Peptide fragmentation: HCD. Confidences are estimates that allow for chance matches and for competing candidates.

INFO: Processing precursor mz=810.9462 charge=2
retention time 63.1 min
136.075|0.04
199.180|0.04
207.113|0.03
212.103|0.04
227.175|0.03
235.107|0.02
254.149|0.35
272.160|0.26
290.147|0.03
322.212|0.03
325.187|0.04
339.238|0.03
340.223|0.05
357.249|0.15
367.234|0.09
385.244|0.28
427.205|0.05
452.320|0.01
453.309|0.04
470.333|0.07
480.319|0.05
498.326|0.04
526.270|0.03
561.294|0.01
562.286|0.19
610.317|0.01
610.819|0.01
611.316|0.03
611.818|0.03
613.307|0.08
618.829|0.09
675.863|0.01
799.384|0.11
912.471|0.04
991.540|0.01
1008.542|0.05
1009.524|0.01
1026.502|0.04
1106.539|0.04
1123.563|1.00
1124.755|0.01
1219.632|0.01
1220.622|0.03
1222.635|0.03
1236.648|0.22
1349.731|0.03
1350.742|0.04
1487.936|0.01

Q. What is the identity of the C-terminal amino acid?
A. Aspartate, written D.

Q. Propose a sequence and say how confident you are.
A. GTLILPNLWSVHRD
Probability: 0.99
Other possibilities: none found

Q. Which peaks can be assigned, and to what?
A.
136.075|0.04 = n/a
199.180|0.04 = internal LI-CO
207.113|0.03 = n/a
212.103|0.04 = internal PN
227.175|0.03 = internal LI
235.107|0.02 = n/a
254.149|0.35 = b3-H2O
272.160|0.26 = b3
290.147|0.03 = y2
322.212|0.03 = n/a
325.187|0.04 = internal LPN
339.238|0.03 = n/a
340.223|0.05 = n/a
357.249|0.15 = a4
367.234|0.09 = b4-H2O
385.244|0.28 = b4
427.205|0.05 = y3
452.320|0.01 = n/a
453.309|0.04 = n/a
470.333|0.07 = a5
480.319|0.05 = b5-H2O
498.326|0.04 = b5
526.270|0.03 = y4
561.294|0.01 = n/a
562.286|0.19 = y9++
610.317|0.01 = y10-NH3++
610.819|0.01 = y10-NH3++ isotope
611.316|0.03 = n/a
611.818|0.03 = n/a
613.307|0.08 = y5
618.829|0.09 = y10++
675.863|0.01 = n/a
799.384|0.11 = y6
912.471|0.04 = y7
991.540|0.01 = n/a
1008.542|0.05 = n/a
1009.524|0.01 = n/a
1026.502|0.04 = y8
1106.539|0.04 = y9-NH3
1123.563|1.00 = y9
1124.755|0.01 = n/a
1219.632|0.01 = y10-NH3
1220.622|0.03 = n/a
1222.635|0.03 = n/a
1236.648|0.22 = y10
1349.731|0.03 = y11
1350.742|0.04 = y11 isotope
1487.936|0.01 = n/a

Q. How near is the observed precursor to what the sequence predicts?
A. Error -0.3 ppm vs. calculated m/z 810.9465.